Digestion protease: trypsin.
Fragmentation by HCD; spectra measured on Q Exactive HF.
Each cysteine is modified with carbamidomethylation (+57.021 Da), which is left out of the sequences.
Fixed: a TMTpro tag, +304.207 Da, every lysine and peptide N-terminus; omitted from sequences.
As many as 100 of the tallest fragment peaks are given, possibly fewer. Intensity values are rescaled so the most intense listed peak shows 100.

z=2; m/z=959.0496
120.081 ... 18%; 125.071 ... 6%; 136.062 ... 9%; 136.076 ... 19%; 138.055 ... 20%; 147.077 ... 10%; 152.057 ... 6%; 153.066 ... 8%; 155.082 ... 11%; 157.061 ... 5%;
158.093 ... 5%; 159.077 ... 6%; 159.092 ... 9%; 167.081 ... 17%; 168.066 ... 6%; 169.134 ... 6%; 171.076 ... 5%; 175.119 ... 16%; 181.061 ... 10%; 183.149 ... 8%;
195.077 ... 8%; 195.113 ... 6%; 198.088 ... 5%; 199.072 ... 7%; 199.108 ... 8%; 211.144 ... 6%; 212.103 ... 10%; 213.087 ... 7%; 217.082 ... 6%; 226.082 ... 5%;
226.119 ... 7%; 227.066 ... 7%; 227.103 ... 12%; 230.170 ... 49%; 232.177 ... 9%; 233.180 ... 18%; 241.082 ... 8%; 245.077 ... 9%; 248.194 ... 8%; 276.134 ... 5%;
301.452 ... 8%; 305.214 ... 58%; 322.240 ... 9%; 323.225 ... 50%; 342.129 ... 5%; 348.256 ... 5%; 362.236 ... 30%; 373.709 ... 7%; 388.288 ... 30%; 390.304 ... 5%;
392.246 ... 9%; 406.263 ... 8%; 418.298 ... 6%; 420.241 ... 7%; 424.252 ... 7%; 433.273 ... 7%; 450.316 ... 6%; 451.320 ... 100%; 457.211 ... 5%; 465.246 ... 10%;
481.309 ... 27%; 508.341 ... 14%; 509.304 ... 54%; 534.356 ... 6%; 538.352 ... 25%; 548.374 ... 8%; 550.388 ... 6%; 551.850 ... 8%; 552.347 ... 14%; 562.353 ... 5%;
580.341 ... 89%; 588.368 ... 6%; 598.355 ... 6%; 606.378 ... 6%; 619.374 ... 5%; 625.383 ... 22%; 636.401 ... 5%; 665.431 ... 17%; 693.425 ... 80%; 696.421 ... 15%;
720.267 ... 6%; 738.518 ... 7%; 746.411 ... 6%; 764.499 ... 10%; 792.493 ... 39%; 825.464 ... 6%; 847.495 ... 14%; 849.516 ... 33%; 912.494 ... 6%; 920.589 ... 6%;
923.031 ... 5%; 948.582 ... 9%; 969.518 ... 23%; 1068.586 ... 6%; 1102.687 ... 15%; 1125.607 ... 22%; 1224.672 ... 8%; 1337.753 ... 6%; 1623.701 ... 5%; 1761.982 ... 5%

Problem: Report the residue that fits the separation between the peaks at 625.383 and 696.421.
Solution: The step is 71.038; alanine (A) has residue mass 71.037 and matches it.

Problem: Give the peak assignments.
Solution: 451.320: y1, 538.352: y2, 625.383: y3, 696.421: y4, 825.464: y5, 912.494: y6, 969.518: y7, 1068.586: y8, 1125.607: y9, 1224.672: y10, 1337.753: y11, 362.236: b1, 509.304: b2, 580.341: b3, 693.425: b4, 792.493: b5, 849.516: b6, 948.582: b7, 481.309: a2, 552.347: a3, 665.431: a4, 764.499: a5, 920.589: a7, 159.077: int AS, 199.072: int SE-H2O, 217.082: int SE, 120.081: immonium F, 305.214: intact tag

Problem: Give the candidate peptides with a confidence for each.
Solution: GFALVGVGSEASSK
Confidence: 99%